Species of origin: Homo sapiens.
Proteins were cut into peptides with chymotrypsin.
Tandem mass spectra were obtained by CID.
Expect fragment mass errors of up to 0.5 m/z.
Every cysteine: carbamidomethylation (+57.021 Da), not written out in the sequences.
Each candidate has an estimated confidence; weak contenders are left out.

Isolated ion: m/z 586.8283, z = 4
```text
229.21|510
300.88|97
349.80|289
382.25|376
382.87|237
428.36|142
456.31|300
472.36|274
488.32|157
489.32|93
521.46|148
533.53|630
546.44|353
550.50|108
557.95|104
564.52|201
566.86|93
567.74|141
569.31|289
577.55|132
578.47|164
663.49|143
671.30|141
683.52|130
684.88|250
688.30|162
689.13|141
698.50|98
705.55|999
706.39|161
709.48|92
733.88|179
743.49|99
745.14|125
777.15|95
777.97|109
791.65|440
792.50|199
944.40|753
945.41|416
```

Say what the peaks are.
550.50 -> y4, 382.25 -> y6++, 745.14 -> y13++, 944.40 -> y16++, 229.21 -> b4++, 683.52 -> b12++, 456.31 -> b12+++, 791.65 -> b14++, 688.30 -> y12++ or y5-H2O

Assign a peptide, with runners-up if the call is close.
VDNQRSRLPVSLSEGRLRVY
Confidence: very strong, 99%
Runners-up: none close

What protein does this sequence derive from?
IgGFc-binding protein (FCGBP, Q9Y6R7), residues 552 to 571.

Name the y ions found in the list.
y4, y6, y13 and y16.